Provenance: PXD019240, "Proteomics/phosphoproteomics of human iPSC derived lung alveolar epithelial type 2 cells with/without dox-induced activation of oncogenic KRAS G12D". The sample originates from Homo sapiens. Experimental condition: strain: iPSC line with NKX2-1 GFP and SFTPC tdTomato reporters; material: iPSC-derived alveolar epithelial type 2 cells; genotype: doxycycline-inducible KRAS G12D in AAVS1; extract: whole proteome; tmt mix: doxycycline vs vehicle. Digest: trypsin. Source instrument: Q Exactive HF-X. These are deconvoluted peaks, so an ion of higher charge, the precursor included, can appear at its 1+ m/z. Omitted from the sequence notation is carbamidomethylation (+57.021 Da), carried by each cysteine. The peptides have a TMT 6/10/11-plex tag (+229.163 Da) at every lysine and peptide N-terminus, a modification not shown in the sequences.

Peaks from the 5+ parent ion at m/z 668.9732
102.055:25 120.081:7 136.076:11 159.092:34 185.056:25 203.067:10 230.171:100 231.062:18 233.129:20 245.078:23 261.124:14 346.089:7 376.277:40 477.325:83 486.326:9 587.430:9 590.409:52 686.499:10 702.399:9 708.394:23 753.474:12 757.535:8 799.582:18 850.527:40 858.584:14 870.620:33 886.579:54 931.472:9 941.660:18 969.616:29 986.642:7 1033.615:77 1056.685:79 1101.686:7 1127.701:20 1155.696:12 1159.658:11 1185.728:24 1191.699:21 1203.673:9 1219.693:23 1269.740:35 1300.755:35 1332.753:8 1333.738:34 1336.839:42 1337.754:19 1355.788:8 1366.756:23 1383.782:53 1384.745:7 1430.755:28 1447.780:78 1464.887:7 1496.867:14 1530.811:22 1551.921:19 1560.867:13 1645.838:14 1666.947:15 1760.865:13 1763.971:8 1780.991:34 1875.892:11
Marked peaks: 376.28 = y1, 477.33 = y2, 590.41 = y3, 753.47 = y4, 850.53 = y5, 1464.89 = y8, 1551.92 = y9, 1666.95 = y10, 1780.99 = y11, 587.43 = b1, 757.54 = b3, 886.58 = b4, 1033.62 = b5, 1219.69 = b6, 1333.74 = b7, 1447.78 = b8, 1560.87 = b9, 1763.97 = y11-NH3, 969.62 = b5-CH4SO, 1155.70 = b6-CH4SO, 1269.74 = b7-CH4SO, 1383.78 = b8-CH4SO, 1430.76 = b8-NH3, 1496.87 = b9-CH4SO, 858.58 = a4, 1191.70 = a6, 185.06 = internal DS-H2O, 203.07 = internal DS, 233.13 = internal PY-CO, 261.12 = internal PY, 486.33 = internal KQ, 702.40 = internal SEKQ, 102.06 = immonium E, 136.08 = immonium Y, 159.09 = immonium W, 230.17 = whole tag
Peptide call: KLGEM[+15.9949]WNNLNDSEKQPYITK
Match confidence: very strong
Other possibilities: none close
Mods: oxidation on M5 | Elemental formula: C138[13C]16H246N32[15N]4O43S | Precursor mass error: -0.4 ppm | Cleavages seen: 16 of 19 | Measured neutral mass: 3339.830 Da | Order not shown by the fragments: L2-G3, E13-Q15